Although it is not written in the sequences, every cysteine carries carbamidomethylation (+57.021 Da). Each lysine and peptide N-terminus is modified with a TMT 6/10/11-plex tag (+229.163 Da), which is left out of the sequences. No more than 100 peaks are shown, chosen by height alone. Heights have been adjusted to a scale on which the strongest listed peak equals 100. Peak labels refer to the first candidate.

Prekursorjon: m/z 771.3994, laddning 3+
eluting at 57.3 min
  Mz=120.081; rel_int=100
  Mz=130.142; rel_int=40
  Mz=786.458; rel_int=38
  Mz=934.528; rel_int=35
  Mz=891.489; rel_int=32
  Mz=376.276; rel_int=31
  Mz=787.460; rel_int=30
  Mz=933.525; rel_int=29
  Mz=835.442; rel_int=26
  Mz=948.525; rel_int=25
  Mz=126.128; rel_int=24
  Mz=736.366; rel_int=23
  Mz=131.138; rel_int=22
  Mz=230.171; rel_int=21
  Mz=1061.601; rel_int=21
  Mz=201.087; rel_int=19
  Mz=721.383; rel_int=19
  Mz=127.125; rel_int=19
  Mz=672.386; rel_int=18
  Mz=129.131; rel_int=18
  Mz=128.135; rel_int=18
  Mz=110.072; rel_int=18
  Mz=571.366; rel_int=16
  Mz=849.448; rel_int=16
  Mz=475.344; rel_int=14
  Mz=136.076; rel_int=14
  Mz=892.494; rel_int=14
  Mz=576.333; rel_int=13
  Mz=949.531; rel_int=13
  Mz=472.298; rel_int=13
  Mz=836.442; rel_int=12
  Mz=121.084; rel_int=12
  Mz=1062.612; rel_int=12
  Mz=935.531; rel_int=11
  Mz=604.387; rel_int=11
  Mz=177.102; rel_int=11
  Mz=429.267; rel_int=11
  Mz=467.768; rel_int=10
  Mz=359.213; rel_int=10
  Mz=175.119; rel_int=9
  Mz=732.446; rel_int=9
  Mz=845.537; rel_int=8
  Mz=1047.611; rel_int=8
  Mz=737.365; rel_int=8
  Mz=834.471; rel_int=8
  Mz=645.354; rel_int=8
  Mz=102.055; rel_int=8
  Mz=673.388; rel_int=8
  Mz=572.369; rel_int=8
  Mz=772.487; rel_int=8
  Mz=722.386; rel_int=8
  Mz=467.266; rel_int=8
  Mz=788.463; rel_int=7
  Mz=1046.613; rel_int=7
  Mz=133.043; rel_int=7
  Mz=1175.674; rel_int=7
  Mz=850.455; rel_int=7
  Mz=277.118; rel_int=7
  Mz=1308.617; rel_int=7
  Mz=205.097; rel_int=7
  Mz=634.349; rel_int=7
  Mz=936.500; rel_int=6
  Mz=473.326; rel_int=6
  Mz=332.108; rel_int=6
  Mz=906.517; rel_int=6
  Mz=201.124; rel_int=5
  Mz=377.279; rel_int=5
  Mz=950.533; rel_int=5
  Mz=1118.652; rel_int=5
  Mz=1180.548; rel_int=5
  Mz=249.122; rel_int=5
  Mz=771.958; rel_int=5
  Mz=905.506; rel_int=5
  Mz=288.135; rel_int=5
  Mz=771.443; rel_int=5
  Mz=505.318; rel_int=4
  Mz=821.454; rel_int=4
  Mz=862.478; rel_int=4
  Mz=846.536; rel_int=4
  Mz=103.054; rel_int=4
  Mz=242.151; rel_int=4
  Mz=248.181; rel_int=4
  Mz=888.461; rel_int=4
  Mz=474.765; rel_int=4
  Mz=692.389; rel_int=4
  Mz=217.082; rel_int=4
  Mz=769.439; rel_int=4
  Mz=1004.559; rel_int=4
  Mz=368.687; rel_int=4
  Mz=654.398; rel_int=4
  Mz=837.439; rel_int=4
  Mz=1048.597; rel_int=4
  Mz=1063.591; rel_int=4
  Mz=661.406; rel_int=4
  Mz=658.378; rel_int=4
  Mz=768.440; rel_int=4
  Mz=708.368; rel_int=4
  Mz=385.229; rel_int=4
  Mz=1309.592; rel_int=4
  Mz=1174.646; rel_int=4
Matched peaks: y1+ (175.119) | y6+ (634.349) | y7+ (721.383) | y8+ (834.471) | y9+ (891.489) | y10+ (1004.559) | y11+ (1061.601) | b3+ (429.267) | b4+ (576.333) | b5+ (736.366) | b6+ (849.448) | b7+ (936.500) | b9+ (1180.548) | b11+ (1308.617) | a5+ (708.368) | a6+ (821.454) | internal-AGL (242.151) | internal-SED (332.108) | Imm-E (102.055) | Imm-F (120.081) | Imm-C(cam) (133.043) | intact tag (230.171) | tag reporter (126.128) | tag reporter (127.125) | tag reporter (128.135) | tag reporter (129.131) | tag reporter (130.142) | tag reporter (131.138) | Imm-F isotope (121.084) | y7+ isotope (722.386) | b5+ isotope (737.365) | b6+ isotope (850.455) | y9+ isotope (892.494) | y11+ isotope (1062.612)
ID: AGAFCLSEDAGLGISSTASLR
Reliability: 99%
Other candidates: none found
PTMs: only the fixed ones; Monoisotopic mass: 2311.1681 Da; Precursor error: +3.6 ppm; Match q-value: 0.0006

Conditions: Organism: Homo sapiens. The sample: run type: fraction series; material: synovial tissue; mixed groups: rheumatoid arthritis pools and osteoarthritis pools; extract: high pH reversed-phase peptide fraction. Digestion enzyme: trypsin. Peptides were fragmented with HCD and the spectra were recorded on Q Exactive.